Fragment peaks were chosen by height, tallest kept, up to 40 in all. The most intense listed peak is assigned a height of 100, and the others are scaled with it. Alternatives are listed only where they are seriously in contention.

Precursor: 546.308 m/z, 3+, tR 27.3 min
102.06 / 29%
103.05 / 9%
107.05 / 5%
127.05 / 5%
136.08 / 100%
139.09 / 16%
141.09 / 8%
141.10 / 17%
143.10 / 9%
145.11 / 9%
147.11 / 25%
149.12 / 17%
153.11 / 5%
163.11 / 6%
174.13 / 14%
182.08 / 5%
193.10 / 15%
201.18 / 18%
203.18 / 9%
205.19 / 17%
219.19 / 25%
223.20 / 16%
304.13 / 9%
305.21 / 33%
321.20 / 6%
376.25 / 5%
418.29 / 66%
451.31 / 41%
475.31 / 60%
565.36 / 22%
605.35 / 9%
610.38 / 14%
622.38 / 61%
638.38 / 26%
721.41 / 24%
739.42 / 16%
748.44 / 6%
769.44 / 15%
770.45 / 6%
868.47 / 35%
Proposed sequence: [+304.2054]-IGYTEFGNK[+304.2054]
Assignment confidence: 0.99
Elemental formula: C61[13C]14H117N17[15N]2O21; Bond coverage: 8 of 8; Organism: Ctenopharyngodon idella; Observed mass: 1635.902 Da; Order taken from the database: none
What each peak is: [(136.08, "immonium Y"), (418.29, "b1"), (622.38, "y3"), (475.31, "b2"), (451.31, "y1"), (868.47, "b5"), (305.21, "tag ion"), (102.06, "immonium E"), (638.38, "b3"), (721.41, "b4-18"), (565.36, "y2"), (739.42, "b4"), (769.44, "y4"), (610.38, "a3"), (605.35, "y3-17")]

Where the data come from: Digestion was done with trypsin. Data were collected on Q Exactive.